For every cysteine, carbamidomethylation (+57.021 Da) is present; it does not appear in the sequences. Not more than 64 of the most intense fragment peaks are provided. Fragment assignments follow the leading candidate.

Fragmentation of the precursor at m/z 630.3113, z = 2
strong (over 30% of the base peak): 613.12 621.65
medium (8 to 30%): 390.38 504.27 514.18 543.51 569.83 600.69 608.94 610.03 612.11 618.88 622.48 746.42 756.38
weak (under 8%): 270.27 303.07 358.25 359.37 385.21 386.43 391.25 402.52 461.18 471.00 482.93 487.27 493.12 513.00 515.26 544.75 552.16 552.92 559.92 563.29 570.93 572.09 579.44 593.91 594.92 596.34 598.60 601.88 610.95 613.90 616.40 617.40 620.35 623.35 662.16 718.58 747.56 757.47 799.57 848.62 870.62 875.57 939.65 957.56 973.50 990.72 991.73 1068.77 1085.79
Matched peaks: 303.07 -> y2 +QR, 390.38 -> y3 +S, 504.27 -> y4 +N, 746.42 -> y6 +LE, 875.57 -> y7 +E, 270.27 -> b2 +[Carbamyl]-LI, 385.21 -> b3 +D, 514.18 -> b4 +E, 756.38 -> b6 +LE, 870.62 -> b7 +N, 957.56 -> b8 +S, 973.50 -> y8-NH3, 543.51 -> y9-H2O(2+), 621.65 -> precursor-H2O(2+), 391.25 -> y3 iso1, 515.26 -> b4 iso1, 747.56 -> y6 iso1, 757.47 -> b6 iso1
Proposed peptides:
- [Carbamyl]-LIDELENSQR, 90%
Mods: carbamylation on the N-terminus
Chemical formula: C51H86N16O21
Calculated mass: 1258.6153 Da
Cleavages seen: 6 of 9
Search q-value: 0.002
Source protein: Kinesin-like protein KIF21B (Kif21b, Q9QXL1)
Organism: Mus musculus
Precursor neutral mass: 1258.608 Da
Residues whose order the peaks leave open: L1-I2, L5-E6, Q9-R10

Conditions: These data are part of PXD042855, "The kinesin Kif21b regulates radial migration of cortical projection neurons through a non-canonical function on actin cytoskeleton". The sample analysed here came from Mus musculus. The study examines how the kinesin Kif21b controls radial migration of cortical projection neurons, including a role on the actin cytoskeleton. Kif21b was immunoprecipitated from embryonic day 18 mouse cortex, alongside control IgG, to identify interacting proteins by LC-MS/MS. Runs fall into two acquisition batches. Conditions of this sample: material: brain cortex; time: embryonic day 18. Protease for the digest: trypsin. Instrument used: Orbitrap Exploris 480. Fragmentation used: CID. Low-resolution MS/MS; allow 0.5 m/z on fragment masses.